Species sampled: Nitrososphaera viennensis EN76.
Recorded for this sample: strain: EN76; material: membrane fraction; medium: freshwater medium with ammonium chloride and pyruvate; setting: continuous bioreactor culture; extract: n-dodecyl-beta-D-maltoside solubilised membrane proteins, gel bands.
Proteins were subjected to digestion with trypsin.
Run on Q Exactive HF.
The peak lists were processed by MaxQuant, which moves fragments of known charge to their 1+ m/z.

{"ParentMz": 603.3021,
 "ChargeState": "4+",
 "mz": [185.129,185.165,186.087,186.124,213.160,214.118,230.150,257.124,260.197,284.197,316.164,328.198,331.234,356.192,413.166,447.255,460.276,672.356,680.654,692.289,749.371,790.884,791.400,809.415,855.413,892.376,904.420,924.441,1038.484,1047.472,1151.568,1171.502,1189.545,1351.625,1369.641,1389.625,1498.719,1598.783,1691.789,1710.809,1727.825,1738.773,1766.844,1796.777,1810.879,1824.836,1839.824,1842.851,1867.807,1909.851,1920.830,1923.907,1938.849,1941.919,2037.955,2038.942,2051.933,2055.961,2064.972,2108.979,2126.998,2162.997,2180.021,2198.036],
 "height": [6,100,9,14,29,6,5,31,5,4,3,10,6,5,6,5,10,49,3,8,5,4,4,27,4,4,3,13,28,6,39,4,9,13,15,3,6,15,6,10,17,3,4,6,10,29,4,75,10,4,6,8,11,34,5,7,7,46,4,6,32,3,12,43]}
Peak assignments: y2 260.197 | y3 331.234 | y4 460.276 | y6 672.356 | y7 809.415 | y8 924.441 | y9 1038.484 | y10 1151.568 | y11 1369.641 | y12 2+ 749.371 | y13 1598.783 | y14 1727.825 | y15 1842.851 | y16 1941.919 | y17 2055.961 | y18 2126.998 | y19 2198.036 | b2 213.160 | b3 284.197 | y7-H2O 791.400 | y11-H2O 1351.625 | y13-H2O 2+ 790.884 | y14-NH3 1710.809 | y14-H2O 2+ 855.413 | y15-H2O 1824.836 | y16-H2O 1923.907 | y17-H2O 2037.955 | y17-NH3 2038.942 | y18-H2O 2108.979 | y19-H2O 2180.021 | a2 185.165 | int. IA 185.129 | int. AN 186.087 | int. NV-CO 186.124 | int. NV 214.118 | int. TK 230.150 | int. AAN 257.124 | int. AANV 356.192 | int. PDEA 413.166
Candidates: {"VIAANVDETKW[Dioxidation]INDHPDEALK": "90%"}
Chemical formula: C105H164N28O37
Precursor mass error: -0.8 ppm
Intensity explained: 84%
Backbone bonds with an ion: 17 of 20
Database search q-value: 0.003
Protein: ABC uptake transporter, substrate-binding protein (NVIE_024150, A0A060HND3)
Residues: 266-286
Neutral mass: 2409.179 Da